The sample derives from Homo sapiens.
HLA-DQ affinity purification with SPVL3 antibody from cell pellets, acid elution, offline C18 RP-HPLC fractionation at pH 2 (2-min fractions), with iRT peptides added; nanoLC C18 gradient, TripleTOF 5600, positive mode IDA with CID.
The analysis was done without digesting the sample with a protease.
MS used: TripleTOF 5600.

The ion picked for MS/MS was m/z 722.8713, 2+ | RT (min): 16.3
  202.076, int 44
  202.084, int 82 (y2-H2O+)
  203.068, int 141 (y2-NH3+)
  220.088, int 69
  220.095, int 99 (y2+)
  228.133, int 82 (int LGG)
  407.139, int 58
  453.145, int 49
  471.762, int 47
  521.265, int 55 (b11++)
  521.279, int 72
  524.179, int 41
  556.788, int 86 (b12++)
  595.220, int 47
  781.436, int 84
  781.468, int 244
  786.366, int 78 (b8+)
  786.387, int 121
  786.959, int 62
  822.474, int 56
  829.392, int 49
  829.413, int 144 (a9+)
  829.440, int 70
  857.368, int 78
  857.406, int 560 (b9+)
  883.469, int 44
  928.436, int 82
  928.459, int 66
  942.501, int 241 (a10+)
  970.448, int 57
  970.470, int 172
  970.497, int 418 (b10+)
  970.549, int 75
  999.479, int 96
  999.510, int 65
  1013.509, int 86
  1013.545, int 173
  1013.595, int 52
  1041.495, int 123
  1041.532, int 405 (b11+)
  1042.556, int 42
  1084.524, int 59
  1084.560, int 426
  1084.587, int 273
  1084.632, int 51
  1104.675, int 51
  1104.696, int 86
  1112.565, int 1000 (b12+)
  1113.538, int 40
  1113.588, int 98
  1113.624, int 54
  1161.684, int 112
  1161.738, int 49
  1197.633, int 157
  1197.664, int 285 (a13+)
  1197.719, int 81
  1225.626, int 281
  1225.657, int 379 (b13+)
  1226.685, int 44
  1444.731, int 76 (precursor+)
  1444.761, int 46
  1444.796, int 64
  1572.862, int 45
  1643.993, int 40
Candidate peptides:
  ASEDRLGGAIAAINS	90%
Modified residues: none
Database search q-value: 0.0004
Taxon: Homo sapiens